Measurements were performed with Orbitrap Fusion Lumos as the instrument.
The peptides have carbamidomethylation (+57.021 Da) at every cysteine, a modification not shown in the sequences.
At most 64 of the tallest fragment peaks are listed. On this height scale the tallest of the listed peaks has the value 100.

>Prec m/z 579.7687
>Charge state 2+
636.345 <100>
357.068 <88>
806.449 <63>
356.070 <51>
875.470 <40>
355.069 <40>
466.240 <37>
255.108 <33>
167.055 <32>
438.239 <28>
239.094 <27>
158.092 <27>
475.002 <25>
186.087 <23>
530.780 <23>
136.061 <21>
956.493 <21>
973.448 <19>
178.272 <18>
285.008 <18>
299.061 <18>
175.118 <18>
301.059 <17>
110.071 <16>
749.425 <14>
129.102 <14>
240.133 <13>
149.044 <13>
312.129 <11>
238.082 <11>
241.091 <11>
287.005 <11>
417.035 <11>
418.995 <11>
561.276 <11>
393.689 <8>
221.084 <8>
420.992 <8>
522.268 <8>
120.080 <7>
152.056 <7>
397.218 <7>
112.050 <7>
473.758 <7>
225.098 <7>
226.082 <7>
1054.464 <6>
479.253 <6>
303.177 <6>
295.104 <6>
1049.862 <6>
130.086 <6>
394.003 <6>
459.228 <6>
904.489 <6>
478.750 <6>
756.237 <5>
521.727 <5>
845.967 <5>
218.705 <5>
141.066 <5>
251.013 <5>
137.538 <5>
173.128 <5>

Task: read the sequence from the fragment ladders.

Given a precursor m/z of 579.7687 and a charge of 2+, the neutral mass equals 1157.523 Da.

Beginning at water plus a proton (19.018), read the y ions from the C-terminus:
y1 175.118: +156.100 = R
y2 303.177: +128.059 = Q
y3 466.240: +163.063 = Y
y5 636.345: +170.105 = tentatively A + V, or G + L/I, order unknown
y6 749.425: +113.080 = L/I
y7 806.449: +57.024 = G
y8 973.448: +166.999 = S(+79.97)
Delta (MH+ - last y): 185.08 = tentatively A + N, or G + Q, order unknown

Sequence with mass gaps: (185.08 Da)S(ph)GL(170.105 Da)YQR. Leu and Ile weigh the same, so both are written L.

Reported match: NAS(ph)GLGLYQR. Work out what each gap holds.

The gap of 185.08 is NA, calculated 185.080.
The gap of 170.105 is GL, calculated 170.106.
Peptide mass: 1157.523 Da (calculated).

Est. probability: 99%
Assignments:
- a2, 158.092
- y1, 175.118
- b2, 186.087
- b3-H3PO4, 255.108
- y2, 303.177
- b4-H3PO4, 312.129
- y8-H3PO4 2+, 438.239
- y3, 466.240
- y9-H3PO4 2+, 473.758
- precursor-H3PO4 2+, 530.780
- y5, 636.345
- y6, 749.425
- y7, 806.449
- y8-H3PO4, 875.470
- y8, 973.448